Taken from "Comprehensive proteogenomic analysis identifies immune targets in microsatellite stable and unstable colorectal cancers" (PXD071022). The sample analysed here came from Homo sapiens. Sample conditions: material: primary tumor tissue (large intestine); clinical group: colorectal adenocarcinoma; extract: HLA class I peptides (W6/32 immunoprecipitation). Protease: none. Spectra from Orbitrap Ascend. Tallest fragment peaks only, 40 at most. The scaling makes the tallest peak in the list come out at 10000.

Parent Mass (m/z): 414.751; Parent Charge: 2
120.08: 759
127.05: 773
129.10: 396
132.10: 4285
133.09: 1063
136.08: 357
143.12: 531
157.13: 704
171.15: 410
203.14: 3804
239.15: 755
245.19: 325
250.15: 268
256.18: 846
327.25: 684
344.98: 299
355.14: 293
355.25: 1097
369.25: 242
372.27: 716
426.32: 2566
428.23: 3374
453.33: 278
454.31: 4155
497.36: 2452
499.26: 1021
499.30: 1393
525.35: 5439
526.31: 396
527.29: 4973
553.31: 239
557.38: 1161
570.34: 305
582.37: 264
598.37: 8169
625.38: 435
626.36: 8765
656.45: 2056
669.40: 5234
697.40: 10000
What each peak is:
132.10 y1 +L
203.14 y2 +A
557.38 y5 +RVV
656.45 y6 +V
428.23 b4
527.29 b5 +V
626.36 b6 +V
697.40 b7 +A
499.30 a5
669.40 a7
256.18 internal-VR
355.25 internal-VRV
454.31 internal-VRVV
Putative peptide: GDVRVVAL
ID confidence: 0.99
Modified residues: none
Explained intensity: 63%
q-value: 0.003
Protein match: Collagen alpha-1(XVI) chain (COL16A1, Q07092)
Protein positions: 644-651
Measured neutral mass: 827.487 Da
Order taken from the database: G1-D2